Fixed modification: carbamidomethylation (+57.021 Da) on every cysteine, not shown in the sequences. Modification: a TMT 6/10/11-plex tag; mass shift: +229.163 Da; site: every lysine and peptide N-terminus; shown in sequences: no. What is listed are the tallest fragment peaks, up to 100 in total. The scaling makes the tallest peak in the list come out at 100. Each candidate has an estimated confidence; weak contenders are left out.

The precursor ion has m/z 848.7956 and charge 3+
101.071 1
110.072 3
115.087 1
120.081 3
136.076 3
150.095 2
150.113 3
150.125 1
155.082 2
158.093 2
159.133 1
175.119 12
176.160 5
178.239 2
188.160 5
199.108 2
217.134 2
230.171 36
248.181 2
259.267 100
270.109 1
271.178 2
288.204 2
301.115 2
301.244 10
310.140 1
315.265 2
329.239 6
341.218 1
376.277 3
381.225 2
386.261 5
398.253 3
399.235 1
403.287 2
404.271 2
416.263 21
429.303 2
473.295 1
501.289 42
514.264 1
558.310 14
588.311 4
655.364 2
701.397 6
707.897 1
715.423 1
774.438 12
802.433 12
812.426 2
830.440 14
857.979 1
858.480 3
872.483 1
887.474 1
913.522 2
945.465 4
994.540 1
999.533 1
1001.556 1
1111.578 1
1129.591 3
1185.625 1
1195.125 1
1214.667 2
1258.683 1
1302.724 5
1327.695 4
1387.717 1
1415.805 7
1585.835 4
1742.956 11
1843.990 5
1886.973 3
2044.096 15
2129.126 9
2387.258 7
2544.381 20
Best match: VGDGPFPTELKDEIGDQIR
Confidence: high
Explained intensity: 62%
Bonds covered: 15 of 18
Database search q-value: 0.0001
From protein: Adenylosuccinate synthetase (purA, P29726)
Residues: 272-290
Organism: Bacillus subtilis
Neutral mass: 2543.365 Da
Residues the ladder does not order: P7-E9, G15-D16
What each peak is:
175.119  y1 +R
288.204  y2 +I
416.263  y3 +Q
588.311  y5 +GD
701.397  y6 +I
830.440  y7 +E
945.465  y8 +D
1302.724  y9 +K
1415.805  y10 +L
1742.956  y13 +PTE
2044.096  y16 +GPF
329.239  b1 +V
386.261  b2 +G
501.289  b3 +D
558.310  b4 +G
655.364  b5 +P
802.433  b6 +F
857.979  b12^2
1843.990  b13 +E
2129.126  b16 +IGD
158.093  y1-NH3
271.178  y2-NH3
398.253  y3-H2O
399.235  y3-NH3
514.264  y4-NH3
812.426  y7-H2O
301.244  a1
473.295  a3
774.438  a6
2544.381  p
155.082  int. GP
199.108  int. PT
270.109  int. DGP
301.115  int. GDQ
715.423  int. ELKD
913.522  int. PTELKD
101.071  immonium Q
120.081  immonium F
230.171  intact tag

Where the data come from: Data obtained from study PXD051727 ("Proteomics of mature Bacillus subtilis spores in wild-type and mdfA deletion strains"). Species sampled: Bacillus subtilis PY79. Sample conditions: strain: PY79; material: mature spores; extract: high pH reversed-phase peptide fraction; fraction: 3. The digestion used trypsin. Which instrument? Orbitrap Fusion.